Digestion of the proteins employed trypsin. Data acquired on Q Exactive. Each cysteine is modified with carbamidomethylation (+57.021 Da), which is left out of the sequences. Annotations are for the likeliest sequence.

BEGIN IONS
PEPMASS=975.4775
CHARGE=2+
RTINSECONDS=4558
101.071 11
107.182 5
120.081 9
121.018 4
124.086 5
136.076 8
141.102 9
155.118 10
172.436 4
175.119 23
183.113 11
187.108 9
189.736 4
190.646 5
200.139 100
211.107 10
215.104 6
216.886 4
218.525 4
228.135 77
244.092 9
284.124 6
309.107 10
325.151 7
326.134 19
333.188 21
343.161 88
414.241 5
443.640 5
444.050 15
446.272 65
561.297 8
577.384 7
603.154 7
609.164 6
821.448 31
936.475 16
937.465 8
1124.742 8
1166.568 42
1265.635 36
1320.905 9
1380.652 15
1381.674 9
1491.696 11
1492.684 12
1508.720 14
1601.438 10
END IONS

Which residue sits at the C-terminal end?
That is arginine (R).

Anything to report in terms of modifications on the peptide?
No modification to report.

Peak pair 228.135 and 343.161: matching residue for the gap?
Observed difference: 115.026. Matching residue: aspartate (D). Residue mass: 115.027.

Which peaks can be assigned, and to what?
175.119 (y1 +R); 333.188 (y3 +SA); 446.272 (y4 +I); 561.297 (y5 +D); 821.448 (y7 +FI); 936.475 (y8 +D); 1166.568 (y10 +TE); 1265.635 (y11 +V); 1380.652 (y12 +D); 1508.720 (y13 +Q); 228.135 (b2 +NI); 343.161 (b3 +D); 1491.696 (y13-NH3); 211.107 (b2-NH3); 325.151 (b3-H2O); 326.134 (b3-NH3); 200.139 (a2); 187.108 (internal DV-CO); 215.104 (internal DV); 244.092 (internal QD); 101.071 (imm. Q); 120.081 (imm. F)

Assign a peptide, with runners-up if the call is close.
NIDVQDVTEDFIDISAR - secure, 99%

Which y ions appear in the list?
y1, y3, y4, y5, y7, y8, y10, y11, y12 and y13.

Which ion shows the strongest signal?
For m/z 200.139, the assignment is a2: the first 2 residues (NI), charge 1+, minus CO.

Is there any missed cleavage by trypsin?
Zero.

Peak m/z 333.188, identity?
Peak at m/z 333.188, assigned y3: the last 3 residues (SAR), charge 1+.